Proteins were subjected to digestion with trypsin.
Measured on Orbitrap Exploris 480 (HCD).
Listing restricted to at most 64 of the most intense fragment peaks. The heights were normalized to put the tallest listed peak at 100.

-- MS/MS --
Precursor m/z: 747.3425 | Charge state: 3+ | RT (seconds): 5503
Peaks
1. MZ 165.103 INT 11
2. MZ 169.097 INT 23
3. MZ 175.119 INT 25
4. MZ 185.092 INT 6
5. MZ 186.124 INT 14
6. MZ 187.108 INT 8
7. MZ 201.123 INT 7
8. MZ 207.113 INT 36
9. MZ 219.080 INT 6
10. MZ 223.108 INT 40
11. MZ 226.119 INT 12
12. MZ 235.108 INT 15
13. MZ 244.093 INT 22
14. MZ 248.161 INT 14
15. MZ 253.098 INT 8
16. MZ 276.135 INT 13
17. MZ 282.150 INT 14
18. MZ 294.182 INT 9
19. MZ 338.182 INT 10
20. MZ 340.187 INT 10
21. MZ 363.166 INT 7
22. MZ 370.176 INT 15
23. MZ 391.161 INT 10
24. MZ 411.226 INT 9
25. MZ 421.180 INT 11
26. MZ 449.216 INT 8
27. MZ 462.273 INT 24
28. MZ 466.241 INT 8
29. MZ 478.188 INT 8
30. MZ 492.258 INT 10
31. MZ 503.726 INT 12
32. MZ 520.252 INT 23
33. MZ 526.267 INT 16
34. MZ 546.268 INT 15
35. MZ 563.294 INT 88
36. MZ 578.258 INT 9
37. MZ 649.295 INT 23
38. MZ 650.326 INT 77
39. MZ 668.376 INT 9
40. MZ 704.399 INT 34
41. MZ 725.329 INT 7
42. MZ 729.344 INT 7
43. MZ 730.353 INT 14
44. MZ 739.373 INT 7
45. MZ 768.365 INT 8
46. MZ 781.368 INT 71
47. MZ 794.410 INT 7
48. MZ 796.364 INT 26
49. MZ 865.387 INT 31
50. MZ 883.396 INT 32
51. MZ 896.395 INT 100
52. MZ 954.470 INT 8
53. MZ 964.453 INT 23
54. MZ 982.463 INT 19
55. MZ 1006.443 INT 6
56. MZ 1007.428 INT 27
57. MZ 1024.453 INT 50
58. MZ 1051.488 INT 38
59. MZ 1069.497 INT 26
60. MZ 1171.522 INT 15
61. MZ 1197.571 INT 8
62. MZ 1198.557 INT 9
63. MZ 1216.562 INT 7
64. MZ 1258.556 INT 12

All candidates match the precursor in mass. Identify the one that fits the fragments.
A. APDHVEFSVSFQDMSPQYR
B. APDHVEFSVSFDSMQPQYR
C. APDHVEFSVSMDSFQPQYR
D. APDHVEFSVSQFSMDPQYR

The peptide is APDHVEFSVSFQDMSPQYR (A). Ion types: b and y; matched: 20 for A, 17 for B, 15 for C and 17 for D.

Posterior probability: 99%
Peak annotations:
mz,ion
169.10,b2
175.12,y1
185.09,internal SP
187.11,internal SV
207.11,internal FS-CO
219.08,internal MS
226.12,internal PQ
235.11,internal FS
244.09,internal QD
276.14,internal FQ
282.15,y4++
338.18,y2
363.17,internal SFQ
391.16,internal FQD
421.18,b4
449.22,y3-NH3
466.24,y3
492.26,a5
503.73,y8-H2O++
520.25,b5
546.27,y4-NH3
563.29,y4
578.26,internal PDHVE
649.30,b6
650.33,y5
725.33,internal PDHVEF
768.37,a7
781.37,y6
796.36,b7
865.39,b8-H2O
883.40,b8
896.40,y7
954.47,a9
964.45,b9-H2O
982.46,b9
1006.44,y8-H2O
1007.43,y8-NH3
1024.45,y8
1051.49,b10-H2O
1069.50,b10
1171.52,y9
1198.56,b11-H2O
1216.56,b11
1258.56,y10